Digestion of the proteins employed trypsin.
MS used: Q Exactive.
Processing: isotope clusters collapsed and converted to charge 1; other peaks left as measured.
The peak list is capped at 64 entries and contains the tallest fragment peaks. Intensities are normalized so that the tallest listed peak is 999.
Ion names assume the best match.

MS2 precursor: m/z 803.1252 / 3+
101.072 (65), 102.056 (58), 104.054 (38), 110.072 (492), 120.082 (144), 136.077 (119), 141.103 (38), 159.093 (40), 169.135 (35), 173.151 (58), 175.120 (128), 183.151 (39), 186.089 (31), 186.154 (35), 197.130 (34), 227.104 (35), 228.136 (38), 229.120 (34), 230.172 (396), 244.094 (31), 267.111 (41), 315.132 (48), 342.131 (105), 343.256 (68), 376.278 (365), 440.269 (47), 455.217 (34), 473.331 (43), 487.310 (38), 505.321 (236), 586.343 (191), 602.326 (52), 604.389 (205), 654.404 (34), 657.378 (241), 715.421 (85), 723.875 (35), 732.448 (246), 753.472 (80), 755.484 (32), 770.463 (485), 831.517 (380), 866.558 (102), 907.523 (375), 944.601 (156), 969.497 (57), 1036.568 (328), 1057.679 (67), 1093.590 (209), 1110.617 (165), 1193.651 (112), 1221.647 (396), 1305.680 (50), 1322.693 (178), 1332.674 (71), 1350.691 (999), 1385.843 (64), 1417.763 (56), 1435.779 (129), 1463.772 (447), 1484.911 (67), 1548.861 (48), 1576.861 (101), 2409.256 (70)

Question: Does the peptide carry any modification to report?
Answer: Modified: yes (a TMT 6/10/11-plex tag on the N-terminus and a TMT 6/10/11-plex tag on K17).

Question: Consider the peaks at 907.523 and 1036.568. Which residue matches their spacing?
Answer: The gap amounts to 129.045; the matching residue is glutamate (E) at residue mass 129.043.

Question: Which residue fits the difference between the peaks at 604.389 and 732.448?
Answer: A difference of 128.059 is observed; it matches glutamine (Q), residue mass 128.059.

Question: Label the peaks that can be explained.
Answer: 376.278 = y1; 505.321 = y2; 604.389 = y3; 732.448 = y4; 831.517 = y5; 944.601 = y6; 1057.679 = y7; 343.256 = b1; 586.343 = b3; 657.378 = b4; 770.463 = b5; 907.523 = b6; 1036.568 = b7; 1093.590 = b8; 1221.647 = b9; 1350.691 = b10; 1463.772 = b11; 1576.861 = b12; 487.310 = y2-H2O; 715.421 = y4-NH3; 602.326 = b9-H2O^2+; 1332.674 = b10-H2O; 723.875 = b11-NH3^2+; 1193.651 = a9; 1322.693 = a10; 1435.779 = a11; 1548.861 = a12; 186.089 = internal GQ; 228.136 = internal VQ; 229.120 = internal VE; 244.094 = internal QD; 267.111 = internal HE; 315.132 = internal QDA; 101.072 = imm(Q); 102.056 = imm(E); 110.072 = imm(H); 230.172 = intact tag

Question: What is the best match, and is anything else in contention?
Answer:
  [TMT6plex]-IQDALHEGQELIVQVEK[TMT6plex] | 99%